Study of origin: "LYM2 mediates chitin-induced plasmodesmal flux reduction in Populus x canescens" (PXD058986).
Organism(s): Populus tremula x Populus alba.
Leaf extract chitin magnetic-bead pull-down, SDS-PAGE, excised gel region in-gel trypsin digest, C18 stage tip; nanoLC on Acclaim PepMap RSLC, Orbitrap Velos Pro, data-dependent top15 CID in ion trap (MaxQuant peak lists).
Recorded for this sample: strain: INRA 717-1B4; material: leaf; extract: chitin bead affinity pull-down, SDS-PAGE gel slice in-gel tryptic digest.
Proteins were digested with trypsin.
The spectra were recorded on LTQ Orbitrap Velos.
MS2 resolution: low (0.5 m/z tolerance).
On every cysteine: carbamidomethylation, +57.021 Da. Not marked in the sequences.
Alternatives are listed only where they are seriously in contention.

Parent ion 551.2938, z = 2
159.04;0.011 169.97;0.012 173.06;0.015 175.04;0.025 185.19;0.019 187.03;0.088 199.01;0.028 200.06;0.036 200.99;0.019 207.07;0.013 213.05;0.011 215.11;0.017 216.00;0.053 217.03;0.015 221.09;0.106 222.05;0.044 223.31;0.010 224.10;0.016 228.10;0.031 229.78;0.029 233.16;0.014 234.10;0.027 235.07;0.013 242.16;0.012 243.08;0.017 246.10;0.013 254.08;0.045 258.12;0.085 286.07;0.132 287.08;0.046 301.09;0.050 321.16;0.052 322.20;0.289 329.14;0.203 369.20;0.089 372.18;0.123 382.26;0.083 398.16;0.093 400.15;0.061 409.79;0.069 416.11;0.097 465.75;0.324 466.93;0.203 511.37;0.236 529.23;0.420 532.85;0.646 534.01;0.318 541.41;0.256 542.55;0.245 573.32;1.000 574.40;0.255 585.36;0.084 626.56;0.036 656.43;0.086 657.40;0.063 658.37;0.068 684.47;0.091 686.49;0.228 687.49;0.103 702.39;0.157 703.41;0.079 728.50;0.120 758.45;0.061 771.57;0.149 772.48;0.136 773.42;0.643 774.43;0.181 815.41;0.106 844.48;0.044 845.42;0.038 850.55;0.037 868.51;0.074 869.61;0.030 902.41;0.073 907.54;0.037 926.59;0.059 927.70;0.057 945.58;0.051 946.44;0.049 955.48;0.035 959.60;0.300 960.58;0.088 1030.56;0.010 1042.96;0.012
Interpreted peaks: [(200.06, "b3"), (234.10, "y2"), (301.09, "a4"), (329.14, "b4"), (398.16, "b5-18"), (416.11, "b5"), (529.23, "b6"), (573.32, "y5"), (574.40, "y5 iso1"), (686.49, "y6"), (687.49, "y6 iso1"), (773.42, "y7"), (774.43, "y7 iso1"), (850.55, "b9-18"), (868.51, "b9"), (869.61, "b9 iso1"), (902.41, "y8"), (955.48, "b10"), (959.60, "y9"), (960.58, "y9 iso1")]
Proposed sequence: AAGESIPELSK - 99%
Share of listed intensity explained: 42%
Backbone bonds with an ion: 7 of 10
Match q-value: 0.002
Neutral mass: 1100.573 Da